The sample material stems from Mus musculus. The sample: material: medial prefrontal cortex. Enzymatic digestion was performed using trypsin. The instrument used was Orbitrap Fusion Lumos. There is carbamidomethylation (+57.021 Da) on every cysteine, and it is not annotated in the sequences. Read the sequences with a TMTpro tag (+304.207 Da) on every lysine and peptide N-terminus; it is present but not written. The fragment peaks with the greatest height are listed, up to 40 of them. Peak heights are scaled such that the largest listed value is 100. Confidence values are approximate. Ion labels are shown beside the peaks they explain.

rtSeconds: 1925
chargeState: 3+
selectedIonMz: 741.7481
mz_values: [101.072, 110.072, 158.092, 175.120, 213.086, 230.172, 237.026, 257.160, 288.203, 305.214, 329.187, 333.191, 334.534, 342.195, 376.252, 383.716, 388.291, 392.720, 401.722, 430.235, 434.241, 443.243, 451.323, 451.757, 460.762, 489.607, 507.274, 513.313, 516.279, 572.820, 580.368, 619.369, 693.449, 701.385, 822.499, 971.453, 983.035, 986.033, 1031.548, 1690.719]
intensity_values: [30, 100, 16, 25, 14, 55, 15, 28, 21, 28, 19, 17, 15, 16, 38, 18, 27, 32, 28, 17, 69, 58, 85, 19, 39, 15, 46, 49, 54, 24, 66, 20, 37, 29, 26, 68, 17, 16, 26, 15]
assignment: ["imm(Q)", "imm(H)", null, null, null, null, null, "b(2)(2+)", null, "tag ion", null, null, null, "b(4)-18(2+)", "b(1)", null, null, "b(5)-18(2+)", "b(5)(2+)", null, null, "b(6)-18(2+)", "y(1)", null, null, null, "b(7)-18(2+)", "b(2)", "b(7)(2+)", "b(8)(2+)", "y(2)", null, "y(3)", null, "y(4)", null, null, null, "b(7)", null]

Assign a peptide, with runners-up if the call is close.
AHTSTTQLQEELEK
Match probability: 99%

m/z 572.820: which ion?
m/z 572.820 is identified as b(8)(2+), representing the first 8 residues (AHTSTTQL), charge 2+.

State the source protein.
SEC23-interacting protein (Sec23ip, Q6NZC7), residues 889 to 902.

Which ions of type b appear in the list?
b1, b2, b5, b7 and b8.